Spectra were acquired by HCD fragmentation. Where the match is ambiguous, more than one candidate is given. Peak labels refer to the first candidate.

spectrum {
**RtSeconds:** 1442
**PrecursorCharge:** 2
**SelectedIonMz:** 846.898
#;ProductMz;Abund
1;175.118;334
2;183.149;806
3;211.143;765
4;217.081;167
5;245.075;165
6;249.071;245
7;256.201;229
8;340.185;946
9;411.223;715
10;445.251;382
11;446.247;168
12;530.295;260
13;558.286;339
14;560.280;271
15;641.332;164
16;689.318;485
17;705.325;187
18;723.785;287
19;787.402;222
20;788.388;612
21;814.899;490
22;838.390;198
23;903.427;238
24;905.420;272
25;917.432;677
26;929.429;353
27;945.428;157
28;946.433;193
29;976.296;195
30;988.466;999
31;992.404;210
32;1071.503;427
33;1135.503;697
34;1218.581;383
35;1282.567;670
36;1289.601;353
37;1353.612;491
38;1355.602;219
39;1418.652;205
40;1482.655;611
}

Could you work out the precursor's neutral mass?
It comes to 1691.781 Da, via (m/z − 1.00728) × 2.

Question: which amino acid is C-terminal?
Arginine [R].

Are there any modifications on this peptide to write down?
Reportable modification: yes; oxidation on M6.

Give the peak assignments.
175.118 y1+ +R, 445.251 y4+ +QAA, 560.280 y5+ +D, 689.318 y6+ +E, 788.388 y7+ +V, 917.432 y8+ +E, 988.466 y9+ +A, 1135.503 y10+ +M[Oxidation], 1282.567 y11+ +F, 1353.612 y12+ +A, 1482.655 y13+ +E, 211.143 b2+ +PL, 340.185 b3+ +E, 411.223 b4+ +A, 558.286 b5+ +F, 705.325 b6+ +M[Oxidation], 905.420 b8+ +AE, 1071.503 y10-CH4SO+, 1289.601 y12-CH4SO+, 1418.652 y13-CH4SO+, 641.332 b6-CH4SO+, 183.149 a2+, 530.295 a5+, 814.899 precursor-CH4SO++, 838.390 precursor-NH3++, 217.081 int(ED-CO), 245.075 int(ED)

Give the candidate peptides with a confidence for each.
{"PLEAFM[Oxidation]AEVEDQAAR": "secure, 99%"}

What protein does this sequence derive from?
ATP-dependent RNA helicase DDX42 (DDX42, Q86XP3), residues 115 to 129.

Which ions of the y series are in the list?
y1, y4, y5, y6, y7, y8, y9, y10, y11, y12 and y13.

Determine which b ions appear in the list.
b2, b3, b4, b5, b6 and b8.